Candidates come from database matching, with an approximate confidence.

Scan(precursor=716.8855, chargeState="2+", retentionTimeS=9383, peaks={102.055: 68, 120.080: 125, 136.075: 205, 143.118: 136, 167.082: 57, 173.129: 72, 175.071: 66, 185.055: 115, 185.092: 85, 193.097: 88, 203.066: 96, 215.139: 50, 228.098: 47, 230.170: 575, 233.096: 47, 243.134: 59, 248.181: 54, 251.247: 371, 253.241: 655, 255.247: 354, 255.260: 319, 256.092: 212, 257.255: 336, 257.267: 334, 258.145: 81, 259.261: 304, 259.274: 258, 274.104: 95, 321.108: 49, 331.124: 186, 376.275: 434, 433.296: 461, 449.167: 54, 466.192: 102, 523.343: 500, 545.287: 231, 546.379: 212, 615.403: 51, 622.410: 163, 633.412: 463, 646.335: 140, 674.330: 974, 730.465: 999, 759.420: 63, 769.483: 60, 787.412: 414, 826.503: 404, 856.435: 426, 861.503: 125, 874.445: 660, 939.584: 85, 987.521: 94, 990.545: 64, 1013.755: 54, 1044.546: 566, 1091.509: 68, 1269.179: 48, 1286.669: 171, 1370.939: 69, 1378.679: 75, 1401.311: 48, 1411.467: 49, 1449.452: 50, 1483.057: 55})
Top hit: DSAGYIGFVFK(+229.16)
Confidence: near certain
Formula: C66[13C]4H102N13[15N]O18
Precursor error: -2.6 ppm
Share of listed intensity explained: 24%
Backbone bonds with an ion: 9 of 10
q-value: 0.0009
Order taken from the database: D1-S2
Peak annotations:
120.08 → imm(F)
136.08 → imm(Y)
175.07 → a2
185.06 → b2-H2O
203.07 → b2
230.17 → tag ion
256.09 → b3-H2O
274.10 → b3
331.12 → b4
376.28 → y1
523.34 → y2
622.41 → y3
769.48 → y4
826.50 → y5
939.58 → y6

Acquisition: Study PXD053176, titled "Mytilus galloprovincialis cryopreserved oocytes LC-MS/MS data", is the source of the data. Sample from Mytilus galloprovincialis. Sample details: material: oocytes; multiplexed conditions: seawater control, DMSO 1.5 M, ethylene glycol 1.5 M, each cryoprotectant with flash freezing or monitored slow freezing; fraction: 5. For digestion, trypsin was used. Acquired on LTQ Orbitrap Elite.